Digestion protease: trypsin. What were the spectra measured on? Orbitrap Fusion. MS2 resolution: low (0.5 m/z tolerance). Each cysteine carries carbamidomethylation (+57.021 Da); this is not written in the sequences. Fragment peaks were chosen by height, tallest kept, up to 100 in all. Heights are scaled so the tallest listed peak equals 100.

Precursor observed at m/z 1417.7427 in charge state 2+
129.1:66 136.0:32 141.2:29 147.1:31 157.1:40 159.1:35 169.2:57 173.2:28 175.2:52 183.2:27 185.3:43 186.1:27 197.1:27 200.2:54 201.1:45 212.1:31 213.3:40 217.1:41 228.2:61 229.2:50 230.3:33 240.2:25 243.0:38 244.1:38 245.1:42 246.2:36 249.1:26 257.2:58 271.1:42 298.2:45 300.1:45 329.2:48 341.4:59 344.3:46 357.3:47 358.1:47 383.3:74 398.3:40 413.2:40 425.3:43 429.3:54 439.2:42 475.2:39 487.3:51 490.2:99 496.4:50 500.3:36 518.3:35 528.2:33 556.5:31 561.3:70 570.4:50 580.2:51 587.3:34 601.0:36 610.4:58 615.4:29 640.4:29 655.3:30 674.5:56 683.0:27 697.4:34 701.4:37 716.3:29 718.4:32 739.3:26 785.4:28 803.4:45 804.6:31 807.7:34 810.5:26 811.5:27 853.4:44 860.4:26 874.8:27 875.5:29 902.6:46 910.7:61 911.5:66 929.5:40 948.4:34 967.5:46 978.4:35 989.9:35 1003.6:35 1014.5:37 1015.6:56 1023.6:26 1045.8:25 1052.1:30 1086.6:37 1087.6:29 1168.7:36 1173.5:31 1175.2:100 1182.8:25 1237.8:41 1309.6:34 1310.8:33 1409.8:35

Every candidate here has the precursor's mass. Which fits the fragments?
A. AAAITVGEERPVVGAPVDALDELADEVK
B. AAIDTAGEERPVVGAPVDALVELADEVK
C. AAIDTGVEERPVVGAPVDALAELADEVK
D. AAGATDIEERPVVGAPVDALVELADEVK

Select D (AAGATDIEERPVVGAPVDALVELADEVK).

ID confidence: secure
Fragment assignments:
m/z 129.1: y1-H2O
m/z 147.1: y1
m/z 183.2: b3-NH3
m/z 200.2: b3
m/z 228.2: y2-H2O
m/z 271.1: b4
m/z 487.3: b6
m/z 490.2: y4
m/z 561.3: y5
m/z 674.5: y6
m/z 785.4: y7-H2O
m/z 803.4: y7
m/z 902.6: y8
m/z 1014.5: b10
m/z 1015.6: y9
m/z 1086.6: y10
m/z 1087.6: y10 M+1
m/z 1182.8: a12
m/z 1309.6: b13
m/z 1310.8: b13 M+1